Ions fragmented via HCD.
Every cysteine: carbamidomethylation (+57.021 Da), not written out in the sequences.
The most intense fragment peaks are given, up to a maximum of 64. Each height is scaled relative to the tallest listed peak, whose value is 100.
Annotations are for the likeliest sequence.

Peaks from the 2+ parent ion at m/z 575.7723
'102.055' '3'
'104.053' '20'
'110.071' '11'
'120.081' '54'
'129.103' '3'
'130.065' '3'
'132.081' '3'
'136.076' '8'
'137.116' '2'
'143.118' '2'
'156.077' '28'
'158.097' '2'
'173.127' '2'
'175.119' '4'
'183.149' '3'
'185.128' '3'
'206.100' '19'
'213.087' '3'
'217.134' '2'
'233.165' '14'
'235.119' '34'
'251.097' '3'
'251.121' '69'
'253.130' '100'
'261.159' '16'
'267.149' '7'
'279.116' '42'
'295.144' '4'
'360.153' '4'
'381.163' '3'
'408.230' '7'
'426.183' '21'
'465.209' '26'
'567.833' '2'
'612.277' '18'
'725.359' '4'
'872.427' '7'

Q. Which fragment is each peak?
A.
156.077: y1 +H
253.130: y2 +P
465.209: y4 +PD
612.277: y5 +F
725.359: y6 +L
872.427: y7 +F
279.116: b2 +MF
426.183: b3 +F
235.119: y2-H2O
251.121: a2
213.087: internal PD
233.165: internal FL-CO
261.159: internal FL
267.149: internal FF-CO
295.144: internal FF
360.153: internal FPD
408.230: internal FFL
104.053: Imm-M
110.071: Imm-H
120.081: Imm-F

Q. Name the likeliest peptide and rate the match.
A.
* MFFLFPDPH - firm, 99%

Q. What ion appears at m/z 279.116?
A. The signal at m/z 279.116 corresponds to b2, namely the first 2 residues (MF), charge 1+.

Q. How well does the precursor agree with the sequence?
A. Compared with the calculated m/z (575.7731), the error amounts to -1.5 ppm.